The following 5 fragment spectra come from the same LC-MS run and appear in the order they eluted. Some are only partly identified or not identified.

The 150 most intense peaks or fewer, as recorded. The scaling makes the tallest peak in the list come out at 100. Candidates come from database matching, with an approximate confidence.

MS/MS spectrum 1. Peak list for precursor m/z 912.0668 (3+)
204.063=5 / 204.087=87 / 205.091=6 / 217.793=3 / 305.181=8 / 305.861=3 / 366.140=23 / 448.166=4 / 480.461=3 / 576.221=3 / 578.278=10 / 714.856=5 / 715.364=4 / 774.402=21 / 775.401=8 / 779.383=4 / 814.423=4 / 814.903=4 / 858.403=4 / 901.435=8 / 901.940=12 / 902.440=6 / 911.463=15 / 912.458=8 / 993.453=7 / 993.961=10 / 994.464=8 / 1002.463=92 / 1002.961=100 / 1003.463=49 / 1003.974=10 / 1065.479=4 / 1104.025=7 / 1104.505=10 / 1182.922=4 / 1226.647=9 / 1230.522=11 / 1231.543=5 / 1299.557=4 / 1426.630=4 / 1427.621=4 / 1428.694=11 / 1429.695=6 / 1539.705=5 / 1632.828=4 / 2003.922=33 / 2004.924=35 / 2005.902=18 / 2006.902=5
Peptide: no confident match

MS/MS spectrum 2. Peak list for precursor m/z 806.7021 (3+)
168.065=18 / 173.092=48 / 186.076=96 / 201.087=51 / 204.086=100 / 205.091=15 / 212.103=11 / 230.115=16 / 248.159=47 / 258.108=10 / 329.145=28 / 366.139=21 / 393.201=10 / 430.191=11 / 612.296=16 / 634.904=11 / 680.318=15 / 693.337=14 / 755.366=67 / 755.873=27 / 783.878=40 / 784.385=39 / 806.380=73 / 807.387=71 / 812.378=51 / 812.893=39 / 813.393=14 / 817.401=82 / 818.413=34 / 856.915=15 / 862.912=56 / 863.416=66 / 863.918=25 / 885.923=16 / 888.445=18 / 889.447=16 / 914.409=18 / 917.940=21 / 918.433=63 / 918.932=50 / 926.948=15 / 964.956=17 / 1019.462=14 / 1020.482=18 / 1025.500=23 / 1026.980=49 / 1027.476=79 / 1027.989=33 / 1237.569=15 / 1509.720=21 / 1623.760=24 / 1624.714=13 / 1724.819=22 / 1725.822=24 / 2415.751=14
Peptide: AEQTGGPGGSSVHAPGATQDTK, carrying O-linked sugar of composition HexNAc1Hex1 (+365.132 Da) at an undetermined site
Confidence: fairly confident
Ions assigned: 248.159 (y2), 817.401 (y8), 888.445 (y9), 1025.500 (y10), 1509.720 (y16), 755.366 (y16^2), 783.878 (y17^2), 1623.760 (y18), 812.378 (y18^2), 1724.819 (y19), 862.912 (y19^2), 926.948 (y20^2), 201.087 (b2), 329.145 (b3), 430.191 (b4), 917.940 (y20-H2O^2), 918.433 (y20-NH3^2), 173.092 (a2), 168.065 (ox HexNAc-2H2O), 186.076 (ox HexNAc-H2O), 204.086 (ox HexNAc), 366.139 (ox HexHexNAc), 1026.980 (Y0^2), 212.103 (int. GGP), 230.115 (int. QT), 258.108 (int. EQ), 205.091 (ox HexNAc 13C), 755.873 (y16^2 13C), 784.385 (y17^2 13C), 863.416 (y19^2 13C), 863.918 (y19^2 13C2), 889.447 (y9 13C), 918.932 (y20-NH3^2 13C), 1027.476 (Y0^2 13C), 1725.822 (y19 13C)

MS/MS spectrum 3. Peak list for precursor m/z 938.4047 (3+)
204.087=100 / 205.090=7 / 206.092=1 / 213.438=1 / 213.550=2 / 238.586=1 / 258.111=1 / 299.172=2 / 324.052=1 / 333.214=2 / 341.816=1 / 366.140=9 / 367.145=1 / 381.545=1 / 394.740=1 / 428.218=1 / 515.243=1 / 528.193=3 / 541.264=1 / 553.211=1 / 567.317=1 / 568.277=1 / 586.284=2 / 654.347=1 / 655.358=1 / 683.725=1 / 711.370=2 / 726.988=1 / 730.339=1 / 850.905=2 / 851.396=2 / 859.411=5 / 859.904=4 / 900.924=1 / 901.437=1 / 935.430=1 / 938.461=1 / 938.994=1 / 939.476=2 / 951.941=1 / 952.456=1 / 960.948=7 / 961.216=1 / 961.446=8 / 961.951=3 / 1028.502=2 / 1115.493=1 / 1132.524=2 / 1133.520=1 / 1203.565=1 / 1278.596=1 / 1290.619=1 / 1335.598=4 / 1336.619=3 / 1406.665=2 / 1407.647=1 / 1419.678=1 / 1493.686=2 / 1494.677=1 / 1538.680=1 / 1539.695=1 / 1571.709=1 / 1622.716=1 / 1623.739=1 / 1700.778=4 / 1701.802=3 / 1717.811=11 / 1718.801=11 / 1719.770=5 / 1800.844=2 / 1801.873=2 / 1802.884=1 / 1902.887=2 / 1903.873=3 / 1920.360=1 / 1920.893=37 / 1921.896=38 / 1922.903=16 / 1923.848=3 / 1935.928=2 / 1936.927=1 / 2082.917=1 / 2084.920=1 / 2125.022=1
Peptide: LGQESAGSYN(HexNAc3Hex3)GSSFSVK
Confidence: fairly confident
Mods: an N-glycan of composition HexNAc3Hex3 on N10
Molecular formula: C115H181N23O58
Calculated monoisotopic mass: 2812.1921 Da
Taxon: Ramazzottius varieornatus
Ions assigned: 333.214 (y3), 567.317 (y5), 654.347 (y6), 711.370 (y7), 1132.524 (y11), 1203.565 (y12), 299.172 (b3), 428.218 (b4), 586.284 (b6), 204.087 (ox HexNAc), 366.140 (ox HexHexNAc), 528.193 (ox Hex2HexNAc), 859.411 (Y0^2), 960.948 (Y1^2), 1717.811 (Y0), 1920.893 (Y1), 258.111 (int. QE), 205.090 (ox HexNAc 13C), 206.092 (ox HexNAc 13C2), 367.145 (ox HexHexNAc 13C), 961.446 (Y1^2 13C), 961.951 (Y1^2 13C2), 1133.520 (y11 13C), 1718.801 (Y0 13C), 1921.896 (Y1 13C), 1922.903 (Y1 13C2)

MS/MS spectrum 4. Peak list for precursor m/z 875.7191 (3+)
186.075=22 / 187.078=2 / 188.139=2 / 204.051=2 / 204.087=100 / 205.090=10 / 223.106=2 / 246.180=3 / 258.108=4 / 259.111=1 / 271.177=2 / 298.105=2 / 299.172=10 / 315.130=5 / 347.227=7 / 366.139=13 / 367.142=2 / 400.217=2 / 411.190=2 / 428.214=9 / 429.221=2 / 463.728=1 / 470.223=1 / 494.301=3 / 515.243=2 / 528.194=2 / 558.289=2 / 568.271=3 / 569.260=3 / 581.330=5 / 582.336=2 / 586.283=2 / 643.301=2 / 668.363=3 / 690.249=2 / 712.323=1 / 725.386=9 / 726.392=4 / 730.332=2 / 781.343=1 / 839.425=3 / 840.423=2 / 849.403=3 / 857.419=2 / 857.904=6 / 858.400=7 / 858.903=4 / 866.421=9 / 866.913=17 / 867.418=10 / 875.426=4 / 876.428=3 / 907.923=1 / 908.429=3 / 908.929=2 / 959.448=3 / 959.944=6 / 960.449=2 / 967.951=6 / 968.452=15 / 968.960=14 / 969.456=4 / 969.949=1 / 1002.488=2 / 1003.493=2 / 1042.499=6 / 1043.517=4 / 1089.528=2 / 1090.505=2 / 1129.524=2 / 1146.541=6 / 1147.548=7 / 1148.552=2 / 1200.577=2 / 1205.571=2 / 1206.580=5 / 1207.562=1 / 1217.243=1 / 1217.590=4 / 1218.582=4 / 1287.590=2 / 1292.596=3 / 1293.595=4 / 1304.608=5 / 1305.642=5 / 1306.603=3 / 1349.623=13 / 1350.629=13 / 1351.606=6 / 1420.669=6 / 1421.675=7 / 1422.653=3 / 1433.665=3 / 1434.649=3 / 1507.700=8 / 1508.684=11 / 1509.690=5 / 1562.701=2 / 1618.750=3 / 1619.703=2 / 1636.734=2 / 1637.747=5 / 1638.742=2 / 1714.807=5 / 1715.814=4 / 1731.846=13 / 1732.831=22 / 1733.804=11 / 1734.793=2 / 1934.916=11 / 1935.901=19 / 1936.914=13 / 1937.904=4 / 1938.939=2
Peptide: LGQESAGSYN(HexNAc2Hex3)GSSFTVK isolated at M+1
Confidence: fairly confident
Mods: an N-glycan of composition HexNAc2Hex3 on N10
Molecular formula: C108H170N22O53
Calculated monoisotopic mass: 2623.1284 Da
Taxon: Ramazzottius varieornatus
Ions assigned: 246.180 (y2), 347.227 (y3), 494.301 (y4), 581.330 (y5), 668.363 (y6), 725.386 (y7), 839.425 (y8), 1002.488 (y9), 1089.528 (y10), 1146.541 (y11), 1217.590 (y12), 1304.608 (y13), 1433.665 (y14), 1618.750 (y16), 299.172 (b3), 428.214 (b4), 515.243 (b5), 586.283 (b6), 643.301 (b7), 730.332 (b8), 1129.524 (y11-NH3), 1200.577 (y12-NH3), 1287.590 (y13-NH3), 411.190 (b4-NH3), 568.271 (b6-H2O), 569.260 (b6-NH3), 712.323 (b8-H2O), 271.177 (a3), 400.217 (a4), 558.289 (a6), 186.075 (ox HexNAc-H2O), 204.087 (ox HexNAc), 366.139 (ox HexHexNAc), 528.194 (ox Hex2HexNAc), 866.421 (Y0^2), 967.951 (Y1^2), 1731.846 (Y0), 1934.916 (Y1), 258.108 (int. QE), 315.130 (int. GQE), 187.078 (ox HexNAc-H2O 13C), 205.090 (ox HexNAc 13C), 259.111 (int. QE 13C), 367.142 (ox HexHexNAc 13C), 429.221 (b4 13C), 582.336 (y5 13C), 726.392 (y7 13C), 840.423 (y8 13C), 968.452 (Y1^2 13C), 968.960 (Y1^2 13C2), 969.456 (Y1^2 13C3), 1003.493 (y9 13C), 1147.548 (y11 13C), 1148.552 (y11 13C2)

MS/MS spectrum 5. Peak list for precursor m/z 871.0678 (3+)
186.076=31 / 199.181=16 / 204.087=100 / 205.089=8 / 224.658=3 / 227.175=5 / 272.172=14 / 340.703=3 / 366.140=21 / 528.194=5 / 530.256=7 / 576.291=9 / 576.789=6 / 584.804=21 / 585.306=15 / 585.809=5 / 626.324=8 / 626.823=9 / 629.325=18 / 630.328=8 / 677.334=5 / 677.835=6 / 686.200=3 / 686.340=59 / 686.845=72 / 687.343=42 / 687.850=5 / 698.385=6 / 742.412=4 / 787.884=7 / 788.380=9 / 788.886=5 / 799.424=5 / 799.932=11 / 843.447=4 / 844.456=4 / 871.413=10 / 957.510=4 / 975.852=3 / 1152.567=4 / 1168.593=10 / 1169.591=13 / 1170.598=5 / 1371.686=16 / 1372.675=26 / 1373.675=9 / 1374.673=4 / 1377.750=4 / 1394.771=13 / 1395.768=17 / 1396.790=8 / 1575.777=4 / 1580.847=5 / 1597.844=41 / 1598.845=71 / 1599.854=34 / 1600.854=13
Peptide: LLPN(HexNAc2Hex5)NTIVEEPR
Confidence: fairly confident
Mods: an N-glycan of composition HexNAc2Hex5 on N4
Molecular formula: C107H179N19O55
Calculated monoisotopic mass: 2610.1794 Da
Taxon: Ramazzottius varieornatus
Ions assigned: 272.172 (y2), 530.256 (y4), 629.325 (y5), 742.412 (y6), 843.447 (y7), 957.510 (y8), 1168.593 (y10), 584.804 (y10^2), 227.175 (b2), 576.291 (y10-NH3^2), 199.181 (a2), 186.076 (ox HexNAc-H2O), 204.087 (ox HexNAc), 366.140 (ox HexHexNAc), 528.194 (ox Hex2HexNAc), 799.424 (Y1^2), 1394.771 (Y0), 1597.844 (Y1), 205.089 (ox HexNAc 13C), 576.789 (y10-NH3^2 13C), 585.306 (y10^2 13C), 585.809 (y10^2 13C2), 630.328 (y5 13C), 844.456 (y7 13C), 1169.591 (y10 13C), 1170.598 (y10 13C2), 1395.768 (Y0 13C), 1598.845 (Y1 13C), 1599.854 (Y1 13C2), 1600.854 (Y1 13C3)

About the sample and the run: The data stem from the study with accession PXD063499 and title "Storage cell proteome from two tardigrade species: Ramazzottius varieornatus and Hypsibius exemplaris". Species listed for the study: Ramazzottius varieornatus and Hypsibius exemplaris. Conditions of this sample: material: storage cells; treatment: starved 48 h. Proteolysis was carried out with trypsin. MS instrument: Orbitrap Exploris 480 | fragmentation: HCD.